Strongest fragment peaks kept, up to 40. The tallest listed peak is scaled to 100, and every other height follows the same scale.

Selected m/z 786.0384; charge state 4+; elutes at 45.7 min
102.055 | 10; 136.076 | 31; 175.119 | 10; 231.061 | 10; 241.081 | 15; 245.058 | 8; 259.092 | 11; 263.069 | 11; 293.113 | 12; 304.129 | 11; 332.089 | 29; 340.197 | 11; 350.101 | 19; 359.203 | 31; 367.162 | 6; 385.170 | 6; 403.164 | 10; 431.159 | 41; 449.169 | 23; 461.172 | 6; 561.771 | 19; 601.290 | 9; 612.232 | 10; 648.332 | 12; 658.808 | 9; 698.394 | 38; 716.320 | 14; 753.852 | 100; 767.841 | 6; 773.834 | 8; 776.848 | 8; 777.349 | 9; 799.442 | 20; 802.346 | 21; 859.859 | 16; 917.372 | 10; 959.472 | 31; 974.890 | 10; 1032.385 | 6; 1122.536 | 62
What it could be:
- (pyro)-QGYEEEEDDDDDDGDDDSTEHVHQAHR, probability 0.90
PTMs: cyclisation to pyroglutamate on the N-terminus
Chemical formula: C123H169N37O61
Error: -0.5 ppm
Source protein: Histidine-rich calcium-binding protein (Hrc, Q9WVE4)
Residues: 337-363
Species: Mus musculus
Neutral mass: 3140.124 Da
Fragment matches: 102.055 [immonium E]; 136.076 [immonium Y]; 175.119 [y1]; 304.129 [a3]; 601.290 [y10²⁺]; 648.332 [y5]; 658.808 [y11²⁺]; 716.320 [y12²⁺]; 773.834 [y13²⁺]; 802.346 [y14²⁺]; 859.859 [y15²⁺]; 917.372 [y16²⁺]; 974.890 [y17²⁺]

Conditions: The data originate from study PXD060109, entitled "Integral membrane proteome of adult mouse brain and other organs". The analysed material came from Mus musculus. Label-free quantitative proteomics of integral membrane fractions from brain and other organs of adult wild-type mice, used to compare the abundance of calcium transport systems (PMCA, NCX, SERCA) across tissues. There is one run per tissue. Conditions of this sample: genotype: wild type; material: heart; extract: integral membrane fraction (carbonate-extracted); time: adult. Peptides were produced with trypsin as the protease.